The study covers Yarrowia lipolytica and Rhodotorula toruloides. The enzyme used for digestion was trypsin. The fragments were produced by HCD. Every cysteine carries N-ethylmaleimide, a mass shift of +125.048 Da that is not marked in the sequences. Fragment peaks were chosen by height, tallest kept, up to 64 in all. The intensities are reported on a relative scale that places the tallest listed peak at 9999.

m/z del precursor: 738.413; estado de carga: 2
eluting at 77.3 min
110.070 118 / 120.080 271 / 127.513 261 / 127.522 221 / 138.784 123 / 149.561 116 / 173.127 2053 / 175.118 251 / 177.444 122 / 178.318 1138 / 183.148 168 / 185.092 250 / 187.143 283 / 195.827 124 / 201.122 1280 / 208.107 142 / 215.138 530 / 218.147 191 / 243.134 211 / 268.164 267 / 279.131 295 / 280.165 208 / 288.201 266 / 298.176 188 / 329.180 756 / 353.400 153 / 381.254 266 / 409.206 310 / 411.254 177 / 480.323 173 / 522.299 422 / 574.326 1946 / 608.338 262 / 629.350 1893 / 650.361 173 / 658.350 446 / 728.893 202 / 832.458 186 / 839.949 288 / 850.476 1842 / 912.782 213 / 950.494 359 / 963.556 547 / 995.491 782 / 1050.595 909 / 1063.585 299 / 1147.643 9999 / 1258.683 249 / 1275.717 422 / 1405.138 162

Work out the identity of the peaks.
ion	m/z
y10	1147.643
a2	173.127
y10^2+	574.326
y11-H2O^2+	629.350
y7	850.476
b2	201.122
y9	1050.595
b3	329.180
y8	963.556
y4	522.299
y11	1275.717
b4-NH3	409.206
imm. F	120.080
y2	288.201
b6-H2O	608.338
y1	175.118
int. PS	185.092
y11-NH3	1258.683
int. PSI-H2O	280.165
int. PSI	298.176
y7-H2O	832.458
y5	650.361

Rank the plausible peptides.
1. SLQPSILSQSFLR (99%)

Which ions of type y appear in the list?
y1, y2, y4, y5, y7, y8, y9, y10 and y11.